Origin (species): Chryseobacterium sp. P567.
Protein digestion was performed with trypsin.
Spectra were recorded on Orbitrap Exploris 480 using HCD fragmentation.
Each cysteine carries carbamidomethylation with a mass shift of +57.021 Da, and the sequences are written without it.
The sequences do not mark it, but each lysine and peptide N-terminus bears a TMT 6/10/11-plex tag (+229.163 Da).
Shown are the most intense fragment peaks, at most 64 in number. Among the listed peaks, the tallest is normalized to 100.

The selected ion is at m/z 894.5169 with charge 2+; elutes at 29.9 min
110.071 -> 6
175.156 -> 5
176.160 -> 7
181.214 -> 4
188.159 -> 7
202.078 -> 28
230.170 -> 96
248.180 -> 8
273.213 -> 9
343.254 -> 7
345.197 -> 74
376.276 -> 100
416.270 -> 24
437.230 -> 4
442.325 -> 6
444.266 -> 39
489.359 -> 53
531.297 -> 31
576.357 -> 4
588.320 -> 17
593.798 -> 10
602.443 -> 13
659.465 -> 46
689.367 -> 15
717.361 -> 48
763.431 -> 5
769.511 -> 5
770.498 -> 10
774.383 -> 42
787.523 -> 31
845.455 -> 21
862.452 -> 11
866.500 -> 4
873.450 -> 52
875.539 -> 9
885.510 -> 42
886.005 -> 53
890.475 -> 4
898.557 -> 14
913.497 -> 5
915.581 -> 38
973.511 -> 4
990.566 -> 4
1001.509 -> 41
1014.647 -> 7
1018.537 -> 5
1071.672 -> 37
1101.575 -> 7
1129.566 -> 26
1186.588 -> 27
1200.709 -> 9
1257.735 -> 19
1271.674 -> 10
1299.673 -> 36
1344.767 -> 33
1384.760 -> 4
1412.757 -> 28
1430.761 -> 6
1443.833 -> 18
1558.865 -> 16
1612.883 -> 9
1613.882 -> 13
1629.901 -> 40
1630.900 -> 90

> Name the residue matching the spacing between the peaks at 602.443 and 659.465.
The match is glycine (G): gap 57.022, residue mass 57.021.

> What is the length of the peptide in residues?
Length: 13 residues.

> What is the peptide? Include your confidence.
DVSGEGVQQGLLK
Chance of being right: 99%

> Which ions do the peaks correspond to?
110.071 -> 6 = n/a
175.156 -> 5 = n/a
176.160 -> 7 = n/a
181.214 -> 4 = n/a
188.159 -> 7 = n/a
202.078 -> 28 = n/a
230.170 -> 96 = intact tag
248.180 -> 8 = n/a
273.213 -> 9 = n/a
343.254 -> 7 = n/a
345.197 -> 74 = b1
376.276 -> 100 = y1
416.270 -> 24 = a2
437.230 -> 4 = n/a
442.325 -> 6 = n/a
444.266 -> 39 = b2
489.359 -> 53 = y2
531.297 -> 31 = b3
576.357 -> 4 = n/a
588.320 -> 17 = b4
593.798 -> 10 = n/a
602.443 -> 13 = y3
659.465 -> 46 = y4
689.367 -> 15 = a5
717.361 -> 48 = b5
763.431 -> 5 = n/a
769.511 -> 5 = n/a
770.498 -> 10 = y5-NH3
774.383 -> 42 = b6
787.523 -> 31 = y5
845.455 -> 21 = a7
862.452 -> 11 = n/a
866.500 -> 4 = n/a
873.450 -> 52 = b7
875.539 -> 9 = n/a
885.510 -> 42 = precursor-H2O++
886.005 -> 53 = precursor-NH3++
890.475 -> 4 = n/a
898.557 -> 14 = y6-NH3
913.497 -> 5 = n/a
915.581 -> 38 = y6
973.511 -> 4 = a8
990.566 -> 4 = n/a
1001.509 -> 41 = b8
1014.647 -> 7 = y7
1018.537 -> 5 = n/a
1071.672 -> 37 = y8
1101.575 -> 7 = a9
1129.566 -> 26 = b9
1186.588 -> 27 = b10
1200.709 -> 9 = y9
1257.735 -> 19 = y10
1271.674 -> 10 = a11
1299.673 -> 36 = b11
1344.767 -> 33 = y11
1384.760 -> 4 = a12
1412.757 -> 28 = b12
1430.761 -> 6 = n/a
1443.833 -> 18 = y12
1558.865 -> 16 = n/a
1612.883 -> 9 = n/a
1613.882 -> 13 = n/a
1629.901 -> 40 = n/a
1630.900 -> 90 = n/a

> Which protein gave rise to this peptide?
ATP-dependent Clp protease ATP-binding subunit ClpX (AOB46_17480, A0A0N0ZTW7, Chryseobacterium indologenes), residues 195 to 207 (shared; other genes: 3).

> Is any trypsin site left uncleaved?
No, none.

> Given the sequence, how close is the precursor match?
The mass error is -0.1 ppm, as the calculated m/z is 894.5170.